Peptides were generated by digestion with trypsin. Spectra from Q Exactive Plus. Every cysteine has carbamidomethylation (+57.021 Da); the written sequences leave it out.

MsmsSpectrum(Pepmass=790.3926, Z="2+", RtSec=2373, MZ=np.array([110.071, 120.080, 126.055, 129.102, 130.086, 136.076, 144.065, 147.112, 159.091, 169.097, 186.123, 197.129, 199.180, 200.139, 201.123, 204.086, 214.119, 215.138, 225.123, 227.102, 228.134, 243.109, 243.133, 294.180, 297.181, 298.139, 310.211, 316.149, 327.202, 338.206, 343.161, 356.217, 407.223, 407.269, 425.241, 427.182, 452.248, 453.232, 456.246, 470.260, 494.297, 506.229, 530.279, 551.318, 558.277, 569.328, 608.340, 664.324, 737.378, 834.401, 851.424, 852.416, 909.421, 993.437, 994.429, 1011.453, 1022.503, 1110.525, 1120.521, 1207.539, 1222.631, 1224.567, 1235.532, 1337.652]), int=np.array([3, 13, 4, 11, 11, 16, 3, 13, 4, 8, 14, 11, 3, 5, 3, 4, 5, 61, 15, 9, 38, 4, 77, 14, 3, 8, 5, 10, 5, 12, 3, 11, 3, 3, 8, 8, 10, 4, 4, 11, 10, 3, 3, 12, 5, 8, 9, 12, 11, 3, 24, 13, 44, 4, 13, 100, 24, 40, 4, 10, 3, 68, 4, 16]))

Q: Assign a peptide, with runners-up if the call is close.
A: ELINVCNENSLFK
Assignment confidence: very strong, 99%

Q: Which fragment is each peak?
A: {"y8": 1011.453, "b2": 243.133, "y10": 1224.567, "a2": 215.138, "y9": 1110.525, "internal IN": 228.134, "y7": 851.424, "y11": 1337.652, "b2-H2O": 225.123, "internal NV-CO": 186.123, "y2": 294.180, "y8-NH3": 994.429, "immonium F": 120.080, "y1": 147.112, "b3-H2O": 338.206, "b5-H2O": 551.318, "y6": 737.378, "y1-NH3": 130.086, "y1-H2O": 129.102, "b4": 470.260, "b3": 356.217, "b4-H2O": 452.248, "y10-NH3": 1207.539, "y4": 494.297, "y5": 608.340, "b5": 569.328, "internal NV": 214.119, "internal INV": 327.202, "internal IN-CO": 200.139, "y8-H2O": 993.437, "b4-NH3": 453.232, "y7-NH3": 834.401, "y3": 407.269, "y8^2+": 506.229, "internal SL": 201.123}

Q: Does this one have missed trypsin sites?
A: Zero.

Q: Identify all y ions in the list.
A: y1, y2, y3, y4, y5, y6, y7, y8, y9, y10 and y11.

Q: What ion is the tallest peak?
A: m/z 1011.453 represents y8, namely the last 8 residues (CNENSLFK), charge 1+.

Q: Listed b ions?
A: b2, b3, b4 and b5.